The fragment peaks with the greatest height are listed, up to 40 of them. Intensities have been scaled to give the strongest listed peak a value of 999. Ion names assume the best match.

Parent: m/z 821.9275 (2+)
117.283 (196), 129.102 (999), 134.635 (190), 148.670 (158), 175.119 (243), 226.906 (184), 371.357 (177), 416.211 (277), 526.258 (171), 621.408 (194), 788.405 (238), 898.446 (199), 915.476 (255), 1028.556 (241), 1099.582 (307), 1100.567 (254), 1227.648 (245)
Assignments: [(175.12, "y1"), (416.21, "b4"), (526.26, "b5-18"), (898.45, "y7-17"), (915.48, "y7"), (1028.56, "y8"), (1099.58, "y9"), (1227.65, "y10")]
Ranking:
#1 ASKEQALQDLQQQR | 90%
Modified residues: none
Formula: C67H115N23O25
Precursor error: -1.8 ppm
Intensity explained: 43%
Bonds covered: 5 of 13
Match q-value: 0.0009
Protein match: Early endosome antigen 1 (EEA1, Q15075)
Residues: 744-757
Organism: Homo sapiens
Residues whose order the peaks leave open: A1-E4, Q8-Q13

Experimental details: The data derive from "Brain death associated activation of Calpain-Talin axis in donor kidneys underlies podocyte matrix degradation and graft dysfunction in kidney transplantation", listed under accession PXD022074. organism=Homo sapiens. Digested with trypsin. The data come from Q Exactive HF.